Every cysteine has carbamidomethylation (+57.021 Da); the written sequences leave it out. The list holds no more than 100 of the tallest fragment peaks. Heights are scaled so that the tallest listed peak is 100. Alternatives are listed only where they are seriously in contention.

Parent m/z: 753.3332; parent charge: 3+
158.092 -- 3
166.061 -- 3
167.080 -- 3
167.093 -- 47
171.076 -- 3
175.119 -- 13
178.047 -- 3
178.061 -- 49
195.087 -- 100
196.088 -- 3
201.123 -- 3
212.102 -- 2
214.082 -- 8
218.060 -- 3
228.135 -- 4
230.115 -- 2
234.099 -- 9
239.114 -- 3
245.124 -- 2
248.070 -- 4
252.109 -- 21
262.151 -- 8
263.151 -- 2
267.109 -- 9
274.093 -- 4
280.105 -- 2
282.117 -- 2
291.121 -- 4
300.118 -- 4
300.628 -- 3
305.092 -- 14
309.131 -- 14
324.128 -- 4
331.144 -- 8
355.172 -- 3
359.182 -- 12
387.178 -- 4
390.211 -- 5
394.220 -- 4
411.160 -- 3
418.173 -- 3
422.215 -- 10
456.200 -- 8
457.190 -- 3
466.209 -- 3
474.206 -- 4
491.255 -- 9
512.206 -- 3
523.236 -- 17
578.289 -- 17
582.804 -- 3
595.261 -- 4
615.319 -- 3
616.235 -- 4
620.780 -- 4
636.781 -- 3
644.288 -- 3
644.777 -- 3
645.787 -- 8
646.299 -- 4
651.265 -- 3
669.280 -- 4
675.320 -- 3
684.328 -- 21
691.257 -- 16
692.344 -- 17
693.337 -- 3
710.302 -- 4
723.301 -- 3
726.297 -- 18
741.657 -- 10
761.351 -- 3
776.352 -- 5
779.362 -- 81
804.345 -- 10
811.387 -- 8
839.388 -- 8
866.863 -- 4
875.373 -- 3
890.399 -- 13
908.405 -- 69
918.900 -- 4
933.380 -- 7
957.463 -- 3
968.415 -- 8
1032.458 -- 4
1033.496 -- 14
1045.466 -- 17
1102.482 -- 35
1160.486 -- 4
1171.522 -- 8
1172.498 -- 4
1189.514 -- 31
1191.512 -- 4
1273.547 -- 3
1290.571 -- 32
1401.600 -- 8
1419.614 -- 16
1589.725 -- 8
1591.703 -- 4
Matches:
- GHGGLSCGLETSGHESNSTQSR: 0.99
PTMs: only the fixed ones; Formula: C87H140N32O37S; Calculated mass: 2256.9778 Da; Bonds covered: 20 of 21; Source protein: Filaggrin-2 (FLG2, Q5D862); Position in protein: 236-257; Taxon: Homo sapiens; Order taken from the database: G1-H2
Annotated peaks: 158.092 = y1-NH3+, 167.093 = a2+, 175.119 = y1+, 195.087 = b2+, 196.088 = b2+ isotope, 201.123 = int LS, 212.102 = int TQ-H2O, 218.060 = int CG, 228.135 = int GGL, 230.115 = int TQ, 234.099 = b3-H2O+, 239.114 = int HE-CO, 245.124 = y2-NH3+, 248.070 = int SC, 252.109 = b3+, 262.151 = y2+, 267.109 = int HE, 282.117 = int SGH, 291.121 = b4-H2O+, 305.092 = int SCG, 309.131 = b4+, 324.128 = int GHE, 331.144 = int CGL, 390.211 = y3+, 394.220 = a5+, 411.160 = int SGHE, 418.173 = int GLSC, 422.215 = b5+, 491.255 = y4+, 523.236 = y9++, 578.289 = y5+, 595.261 = y11++, 636.781 = y12-H2O++, 645.787 = y12++, 651.265 = b7-H2O+, 669.280 = b7+, 692.344 = y6+, 710.302 = y13++, 726.297 = b8+, 761.351 = y7-H2O+, 779.362 = y7+, 811.387 = a9+, 839.388 = b9+, 866.863 = y16-NH3++, 875.373 = y16++, 890.399 = y8-H2O+, 908.405 = y8+, 918.900 = y17++, 968.415 = b10+, 1032.458 = y20++, 1045.466 = y9+, 1102.482 = y10+, 1171.522 = y11-H2O+, 1172.498 = y11-NH3+, 1189.514 = y11+, 1273.547 = y12-NH3+, 1290.571 = y12+, 1401.600 = y13-H2O+, 1419.614 = y13+, 1589.725 = y15+

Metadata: The biological source of the sample is Homo sapiens. Conditions of this sample: material: skin, inner arm (sun-protected). Proteolysis: trypsin. The instrument was LTQ Orbitrap Velos.